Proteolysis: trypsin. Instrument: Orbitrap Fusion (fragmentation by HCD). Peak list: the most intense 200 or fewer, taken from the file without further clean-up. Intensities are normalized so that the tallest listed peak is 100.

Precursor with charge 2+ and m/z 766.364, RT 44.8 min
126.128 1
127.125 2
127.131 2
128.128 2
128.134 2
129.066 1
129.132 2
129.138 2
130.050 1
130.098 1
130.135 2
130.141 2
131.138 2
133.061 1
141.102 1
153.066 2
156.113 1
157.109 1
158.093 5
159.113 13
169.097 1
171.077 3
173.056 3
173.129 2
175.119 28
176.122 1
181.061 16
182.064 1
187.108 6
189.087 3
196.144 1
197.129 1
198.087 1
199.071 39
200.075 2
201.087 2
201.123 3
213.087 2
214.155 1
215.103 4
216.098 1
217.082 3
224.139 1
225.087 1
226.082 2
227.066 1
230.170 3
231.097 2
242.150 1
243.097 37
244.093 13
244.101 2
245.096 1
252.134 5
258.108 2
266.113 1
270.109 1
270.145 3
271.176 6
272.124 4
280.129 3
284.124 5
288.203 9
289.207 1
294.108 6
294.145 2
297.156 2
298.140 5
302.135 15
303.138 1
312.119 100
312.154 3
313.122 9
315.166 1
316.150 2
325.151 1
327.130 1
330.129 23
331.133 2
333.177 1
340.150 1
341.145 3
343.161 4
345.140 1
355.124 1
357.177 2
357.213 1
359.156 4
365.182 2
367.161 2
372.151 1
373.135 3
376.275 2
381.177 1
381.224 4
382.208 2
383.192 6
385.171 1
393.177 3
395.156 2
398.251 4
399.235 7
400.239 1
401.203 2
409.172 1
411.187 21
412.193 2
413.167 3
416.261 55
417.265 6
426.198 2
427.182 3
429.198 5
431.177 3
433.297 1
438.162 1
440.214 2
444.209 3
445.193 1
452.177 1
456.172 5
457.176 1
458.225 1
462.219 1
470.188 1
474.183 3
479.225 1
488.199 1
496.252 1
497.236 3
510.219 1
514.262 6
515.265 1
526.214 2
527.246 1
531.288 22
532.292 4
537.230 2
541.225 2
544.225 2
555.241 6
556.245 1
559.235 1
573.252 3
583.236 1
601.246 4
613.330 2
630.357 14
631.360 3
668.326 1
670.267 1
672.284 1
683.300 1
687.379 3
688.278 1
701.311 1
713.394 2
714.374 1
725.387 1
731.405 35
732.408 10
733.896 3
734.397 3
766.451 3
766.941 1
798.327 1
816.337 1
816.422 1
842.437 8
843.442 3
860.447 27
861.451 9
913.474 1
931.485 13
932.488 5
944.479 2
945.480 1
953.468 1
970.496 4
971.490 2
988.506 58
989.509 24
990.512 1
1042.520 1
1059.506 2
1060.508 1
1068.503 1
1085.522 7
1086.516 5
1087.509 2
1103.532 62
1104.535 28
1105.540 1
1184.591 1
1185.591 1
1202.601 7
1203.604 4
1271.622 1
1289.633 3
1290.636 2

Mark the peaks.
175.119 → y_1 +R
288.203 → y_2 +I
416.261 → y_3 +Q
531.288 → y_4 +D
630.357 → y_5 +V
731.405 → y_6 +T
860.447 → y_7 +E
931.485 → y_8 +A
988.506 → y_9 +G
1103.532 → y_10 +D
1202.601 → y_11 +V
1289.633 → y_12 +S
243.097 → b_2 +(+42.01)-AE
330.129 → b_3 +S
429.198 → b_4 +V
544.225 → b_5 +D
601.246 → b_6 +G
672.284 → b_7 +A
157.109 → y_1-H2O
158.093 → y_1-NH3
271.176 → y_2-NH3
398.251 → y_3-H2O
399.235 → y_3-NH3
514.262 → y_4-NH3
613.330 → y_5-NH3
713.394 → y_6-H2O
714.374 → y_6-NH3
842.437 → y_7-H2O
913.474 → y_8-H2O
970.496 → y_9-H2O
1085.522 → y_10-H2O
1184.591 → y_11-H2O
1271.622 → y_12-H2O
225.087 → b_2-H2O
312.119 → b_3-H2O
411.187 → b_4-H2O
526.214 → b_5-H2O
583.236 → b_6-H2O
215.103 → a_2
302.135 → a_3
401.203 → a_4
573.252 → a_6
129.066 → int(GA)
159.113 → int(SV-CO)
169.097 → int(SV-H2O)
173.056 → int(DG)
173.129 → int(TV-CO)
187.108 → int(SV)
189.087 → int(ES-CO)
199.071 → int(ES-H2O)
201.087 → int(AE)
201.123 → int(TV)
213.087 → int(ET-H2O)
214.155 → int(QI-CO)
216.098 → int(DQ-CO)
217.082 → int(ES)
231.097 → int(ET)
242.150 → int(QI)
244.093 → int(DQ)
258.108 → int(GAE)
272.124 → int(VDG)
298.140 → int(ESV-H2O)
316.150 → int(ESV)
343.161 → int(VDQ)
357.177 → int(DQI)
359.156 → int(SVDG)
373.135 → int(DGAE)
431.177 → int(ESVD)
444.209 → int(TVDQ)
445.193 → int(ETVD)
126.128 → reporter ion
127.125 → reporter ion
127.131 → reporter ion
128.128 → reporter ion
128.134 → reporter ion
129.132 → reporter ion
129.138 → reporter ion
130.135 → reporter ion
130.141 → reporter ion
131.138 → reporter ion
176.122 → y_1 isotope
200.075 → int(ES-H2O) isotope
244.101 → b_2 isotope
245.096 → int(DQ) isotope
289.207 → y_2 isotope
303.138 → a_3 isotope
313.122 → b_3-H2O isotope
331.133 → b_3 isotope
400.239 → y_3-NH3 isotope
412.193 → b_4-H2O isotope
417.265 → y_3 isotope
515.265 → y_4-NH3 isotope
532.292 → y_4 isotope
631.360 → y_5 isotope
732.408 → y_6 isotope
843.442 → y_7-H2O isotope
861.451 → y_7 isotope
932.488 → y_8 isotope
989.509 → y_9 isotope
990.512 → y_9 2nd isotope
1086.516 → y_10-H2O isotope
1104.535 → y_10 isotope
1105.540 → y_10 2nd isotope
1185.591 → y_11-H2O isotope
1203.604 → y_11 isotope
1290.636 → y_12 isotope

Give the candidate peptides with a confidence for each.
(+42.01)-AESVDGAETVDQIR, 99%

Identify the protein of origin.
LP10922p (Dmel\CG5618, Q9VPH6), residues 2 to 15.

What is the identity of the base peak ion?
m/z 312.119 = b_3-H2O; the first 3 residues (AES), charge 1+ after loss of water.